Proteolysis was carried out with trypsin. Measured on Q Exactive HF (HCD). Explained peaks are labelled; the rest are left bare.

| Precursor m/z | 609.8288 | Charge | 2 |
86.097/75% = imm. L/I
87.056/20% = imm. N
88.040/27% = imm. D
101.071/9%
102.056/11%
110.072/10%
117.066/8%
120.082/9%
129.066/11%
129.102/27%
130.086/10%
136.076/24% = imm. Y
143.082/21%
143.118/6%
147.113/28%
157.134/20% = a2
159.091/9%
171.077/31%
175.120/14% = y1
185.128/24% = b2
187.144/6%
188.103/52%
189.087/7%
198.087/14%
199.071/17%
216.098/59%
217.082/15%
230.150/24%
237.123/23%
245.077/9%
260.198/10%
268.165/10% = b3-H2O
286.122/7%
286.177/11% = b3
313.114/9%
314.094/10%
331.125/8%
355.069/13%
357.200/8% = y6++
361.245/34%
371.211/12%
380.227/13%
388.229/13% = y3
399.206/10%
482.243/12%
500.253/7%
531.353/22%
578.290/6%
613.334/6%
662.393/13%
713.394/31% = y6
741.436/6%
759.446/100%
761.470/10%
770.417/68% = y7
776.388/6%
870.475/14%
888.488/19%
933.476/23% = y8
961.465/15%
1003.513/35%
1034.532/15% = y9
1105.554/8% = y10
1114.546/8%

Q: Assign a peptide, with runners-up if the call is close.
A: LATYGPLDNVR, 99%

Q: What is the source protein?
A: N-acetylglucosamine-6-phosphate deacetylase (AMDHD2, Q9Y303), residues 172 to 182.

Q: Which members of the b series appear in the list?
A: b2 and b3.

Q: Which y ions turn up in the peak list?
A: y1, y3, y6, y7, y8, y9 and y10.

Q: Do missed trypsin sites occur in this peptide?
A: No missed cleavages.